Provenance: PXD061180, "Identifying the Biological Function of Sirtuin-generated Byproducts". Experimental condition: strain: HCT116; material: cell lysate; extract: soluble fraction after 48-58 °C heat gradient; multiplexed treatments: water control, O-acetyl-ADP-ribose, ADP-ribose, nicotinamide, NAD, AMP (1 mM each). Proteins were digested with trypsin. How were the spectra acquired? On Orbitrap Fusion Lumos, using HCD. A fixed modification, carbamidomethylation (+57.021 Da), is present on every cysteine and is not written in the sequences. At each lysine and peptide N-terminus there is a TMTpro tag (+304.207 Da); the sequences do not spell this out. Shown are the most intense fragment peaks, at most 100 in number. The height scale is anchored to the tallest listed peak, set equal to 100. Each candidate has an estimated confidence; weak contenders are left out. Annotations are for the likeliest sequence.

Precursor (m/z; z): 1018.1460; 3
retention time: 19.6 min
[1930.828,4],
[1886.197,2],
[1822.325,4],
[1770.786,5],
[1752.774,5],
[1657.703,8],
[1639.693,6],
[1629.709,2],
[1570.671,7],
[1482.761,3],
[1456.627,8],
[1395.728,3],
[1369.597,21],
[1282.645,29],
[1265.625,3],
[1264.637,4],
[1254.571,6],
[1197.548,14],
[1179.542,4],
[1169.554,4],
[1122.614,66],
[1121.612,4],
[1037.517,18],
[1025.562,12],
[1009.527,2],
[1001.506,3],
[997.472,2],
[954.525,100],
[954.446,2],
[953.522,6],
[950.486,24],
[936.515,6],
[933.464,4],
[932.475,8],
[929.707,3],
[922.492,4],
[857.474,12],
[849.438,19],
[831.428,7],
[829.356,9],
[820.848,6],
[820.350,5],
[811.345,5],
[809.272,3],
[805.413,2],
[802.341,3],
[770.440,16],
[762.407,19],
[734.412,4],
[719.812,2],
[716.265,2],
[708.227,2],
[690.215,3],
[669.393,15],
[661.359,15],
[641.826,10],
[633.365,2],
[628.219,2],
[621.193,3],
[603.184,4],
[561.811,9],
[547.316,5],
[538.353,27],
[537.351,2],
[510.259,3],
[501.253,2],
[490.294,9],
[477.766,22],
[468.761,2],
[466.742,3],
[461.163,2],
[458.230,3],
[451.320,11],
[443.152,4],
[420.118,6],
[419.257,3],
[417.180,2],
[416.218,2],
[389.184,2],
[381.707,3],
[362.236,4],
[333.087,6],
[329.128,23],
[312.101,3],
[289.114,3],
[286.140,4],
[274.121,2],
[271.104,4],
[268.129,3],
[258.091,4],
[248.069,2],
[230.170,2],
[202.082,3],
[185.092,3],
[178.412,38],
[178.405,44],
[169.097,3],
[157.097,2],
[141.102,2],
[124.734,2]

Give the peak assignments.
451.32,y1 +K
538.35,y2 +S
669.39,y3 +M
770.44,y4 +T
857.47,y5 +S
954.53,y6 +P
477.77,y6++
1025.56,y7 +A
1122.61,y8 +P
561.81,y8++
1282.65,y9 +C
641.83,y9++
1395.73,y10 +I
1482.76,y11 +S
362.24,b1 +G
419.26,b2 +G
490.29,b3 +A
547.32,b4 +G
661.36,b5 +N
762.41,b6 +T
849.44,b7 +S
950.49,b8 +T
1037.52,b9 +S
1197.55,b10 +C
1254.57,b11 +G
1369.60,b12 +D
1456.63,b13 +S
1570.67,b14 +N
1657.70,b15 +S
1770.79,b16 +I
1930.83,b17 +C
936.52,y6-H2O
468.76,y6-H2O++
1264.64,y9-H2O
1265.63,y9-NH3
831.43,b7-H2O
932.48,b8-H2O
933.46,b8-NH3
1179.54,b10-H2O
1639.69,b15-H2O
1752.77,b16-H2O
633.37,a5
734.41,a6
922.49,a8
1009.53,a9
1169.55,a10
1629.71,a15
141.10,PA-CO internal
157.10,PS-CO internal
169.10,PA internal
185.09,PS internal
202.08,SN internal
248.07,SC internal
258.09,CP internal
268.13,PST-H2O internal
271.10,SNS-H2O internal
274.12,IC internal
286.14,PST internal
289.11,SNS internal
329.13,CPA internal
333.09,CGD internal
417.18,PSTM internal
420.12,SCGD internal

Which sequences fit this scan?
GGAGNTSTSCGDSNSICPAPSTMSK
Probability: 99%

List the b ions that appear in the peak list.
b1, b2, b3, b4, b5, b6, b7, b8, b9, b10, b11, b12, b13, b14, b15, b16 and b17.